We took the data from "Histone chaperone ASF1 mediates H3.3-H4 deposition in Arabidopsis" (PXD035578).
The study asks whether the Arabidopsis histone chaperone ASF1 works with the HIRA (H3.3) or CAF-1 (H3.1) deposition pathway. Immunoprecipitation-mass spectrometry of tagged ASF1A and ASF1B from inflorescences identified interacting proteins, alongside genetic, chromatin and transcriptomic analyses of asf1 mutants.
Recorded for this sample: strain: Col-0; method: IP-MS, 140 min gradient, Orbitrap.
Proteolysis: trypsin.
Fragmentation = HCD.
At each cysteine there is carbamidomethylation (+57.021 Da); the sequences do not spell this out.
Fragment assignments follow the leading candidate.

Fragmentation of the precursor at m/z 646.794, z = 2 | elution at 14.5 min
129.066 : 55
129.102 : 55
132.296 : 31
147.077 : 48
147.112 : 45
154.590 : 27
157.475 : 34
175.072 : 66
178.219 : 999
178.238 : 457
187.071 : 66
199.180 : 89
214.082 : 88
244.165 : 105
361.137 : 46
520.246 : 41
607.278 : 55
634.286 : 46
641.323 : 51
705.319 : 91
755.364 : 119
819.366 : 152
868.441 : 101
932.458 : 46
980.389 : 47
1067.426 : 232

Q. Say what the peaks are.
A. 147.112 -> y1+, 244.165 -> y2+, 520.246 -> y4+, 634.286 -> y5+, 705.319 -> y6+, 819.366 -> y7+, 932.458 -> y8+, 175.072 -> b2+, 361.137 -> b4+, 129.102 -> y1-H2O+, 641.323 -> y6-CH4SO+, 755.364 -> y7-CH4SO+, 214.082 -> b3-H2O+, 147.077 -> a2+

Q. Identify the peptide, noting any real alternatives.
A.
1. SSGELNANEM(+15.99)PK	0.99

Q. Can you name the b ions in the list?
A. b2 and b4.

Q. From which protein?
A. Sister chromatid cohesion 1 protein 4 (SYN4, Q8W1Y0), residues 283 to 294 (not unique: other genes encoding it, 4).

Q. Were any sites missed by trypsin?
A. Missed sites: 0.

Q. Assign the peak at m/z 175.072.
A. Identity of m/z 175.072: b2+ - the first 2 residues (SS), charge 1+.